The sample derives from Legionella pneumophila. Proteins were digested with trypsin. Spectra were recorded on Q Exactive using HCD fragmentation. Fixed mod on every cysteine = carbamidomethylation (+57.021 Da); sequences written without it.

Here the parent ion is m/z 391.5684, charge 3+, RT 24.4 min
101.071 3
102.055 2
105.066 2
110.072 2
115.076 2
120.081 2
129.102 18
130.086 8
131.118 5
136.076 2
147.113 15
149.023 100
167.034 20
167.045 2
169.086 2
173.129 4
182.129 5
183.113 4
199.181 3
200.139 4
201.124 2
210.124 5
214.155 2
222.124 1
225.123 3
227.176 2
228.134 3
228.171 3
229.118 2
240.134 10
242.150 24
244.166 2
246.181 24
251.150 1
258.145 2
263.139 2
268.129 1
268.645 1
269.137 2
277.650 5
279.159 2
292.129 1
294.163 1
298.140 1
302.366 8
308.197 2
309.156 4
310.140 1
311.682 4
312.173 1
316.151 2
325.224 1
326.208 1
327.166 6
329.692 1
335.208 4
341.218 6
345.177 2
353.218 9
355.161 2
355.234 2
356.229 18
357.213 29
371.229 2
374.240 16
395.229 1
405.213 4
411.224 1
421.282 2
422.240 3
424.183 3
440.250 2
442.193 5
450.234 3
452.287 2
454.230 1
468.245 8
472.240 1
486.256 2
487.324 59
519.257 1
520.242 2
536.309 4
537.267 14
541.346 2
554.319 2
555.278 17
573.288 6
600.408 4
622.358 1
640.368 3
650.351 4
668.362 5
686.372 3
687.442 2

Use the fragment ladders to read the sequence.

Neutral precursor mass: 1171.683 Da, from m/z 391.5684 at charge 3+.

Reading the y ions from the C-terminus, with water plus a proton (19.018) as the start:
y1 147.113: +128.095 = K
y2 246.181: +99.068 = V
y3 374.240: +128.059 = Q
y4 487.324: +113.084 = L/I
y5 600.408: +113.084 = L/I
y6 687.442: +87.034 = S
From the final y ion to the full peptide (MH+): 485.25 = an unresolved gap

Take a proton (1.007) as the start and read the b series from the N-terminus:
b2 258.145: +257.138 = a gap, perhaps E + K, or R + T
b3 371.229: +113.084 = L/I
b4 486.256: +115.027 = D
b5 573.288: +87.032 = S
b6 686.372: +113.084 = L/I

What the steps support is <gap 257.138>LDSLLQVK; they leave the rest open. Mass does not tell L from I, so L stands for either.

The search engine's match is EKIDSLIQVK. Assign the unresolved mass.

Gap 257.138 -> EK (257.138)
Peptide mass: 1171.681 Da (calculated).

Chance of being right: 0.99
Labelled peaks: y4 487.324 | y3-NH3 357.213 | y2 246.181 | y3-H2O 356.229 | y1-H2O 129.102 | b5-H2O 555.278 | y3 374.240 | y1 147.113 | b2-H2O 240.134 | b3-H2O 353.218 | b4-H2O 468.245 | y1-NH3 130.086 | b5 573.288 | int IQV 341.218 | b6-H2O 668.362 | y5 600.408 | b6 686.372 | y2-H2O 228.171 | imm(Q) 101.071 | b3 371.229 | b2 258.145 | int IDS 316.151 | int LIQ 355.234 | y6 687.442 | y4^2 244.166 | a1 102.055 | b4 486.256 | int IDS-H2O 298.140